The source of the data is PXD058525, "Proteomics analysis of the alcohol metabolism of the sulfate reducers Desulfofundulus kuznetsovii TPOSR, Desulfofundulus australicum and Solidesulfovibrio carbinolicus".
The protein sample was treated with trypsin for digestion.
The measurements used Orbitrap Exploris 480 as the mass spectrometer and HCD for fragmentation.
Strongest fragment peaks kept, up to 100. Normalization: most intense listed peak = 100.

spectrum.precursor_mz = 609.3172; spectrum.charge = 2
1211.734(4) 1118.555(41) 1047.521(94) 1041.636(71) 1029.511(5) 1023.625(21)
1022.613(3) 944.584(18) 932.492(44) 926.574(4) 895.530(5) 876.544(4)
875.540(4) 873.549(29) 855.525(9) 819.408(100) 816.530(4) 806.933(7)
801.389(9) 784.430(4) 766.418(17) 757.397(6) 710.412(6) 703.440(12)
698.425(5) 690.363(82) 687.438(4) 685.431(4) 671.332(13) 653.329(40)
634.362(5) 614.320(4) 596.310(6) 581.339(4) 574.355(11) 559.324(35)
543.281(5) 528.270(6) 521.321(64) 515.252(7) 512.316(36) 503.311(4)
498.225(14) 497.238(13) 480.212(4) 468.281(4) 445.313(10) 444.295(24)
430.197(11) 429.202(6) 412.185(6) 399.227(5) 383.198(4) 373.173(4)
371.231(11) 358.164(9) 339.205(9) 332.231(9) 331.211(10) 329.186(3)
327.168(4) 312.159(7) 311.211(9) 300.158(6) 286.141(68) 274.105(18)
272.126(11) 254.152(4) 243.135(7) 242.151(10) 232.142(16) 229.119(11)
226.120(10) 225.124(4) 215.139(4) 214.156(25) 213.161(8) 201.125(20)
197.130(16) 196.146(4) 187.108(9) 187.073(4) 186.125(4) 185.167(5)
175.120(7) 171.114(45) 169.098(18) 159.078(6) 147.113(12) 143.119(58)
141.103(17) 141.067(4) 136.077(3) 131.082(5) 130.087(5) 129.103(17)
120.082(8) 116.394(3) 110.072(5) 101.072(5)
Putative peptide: VADLEMDLVGR
Chance of being right: 0.99
Formula: C51H88N14O18S
Monoisotopic mass: 1216.6122 Da
Error: +6.3 ppm
Measured neutral mass: 1216.620 Da
Order taken from the database: none
Peak identities: a2+ at 143.119 | AD-CO internal at 159.078 | b2+ at 171.114 | y1+ at 175.120 | LV-CO internal at 185.167 | AD internal at 187.073 | DL-CO internal at 201.125 | LV internal at 213.161 | LE-CO internal at 215.139 | LE-H2O internal at 225.124 | DL internal at 229.119 | y2+ at 232.142 | LE internal at 243.135 | b3+ at 286.141 | ADL internal at 300.158 | y3+ at 331.211 | DLE internal at 358.164 | a4+ at 371.231 | b4+ at 399.227 | ADLE internal at 429.202 | y4+ at 444.295 | b5+ at 528.270 | y5+ at 559.324 | y6+ at 690.363 | y7-H2O+ at 801.389 | y7+ at 819.408 | y8+ at 932.492 | y9-H2O+ at 1029.511 | y9+ at 1047.521 | y10+ at 1118.555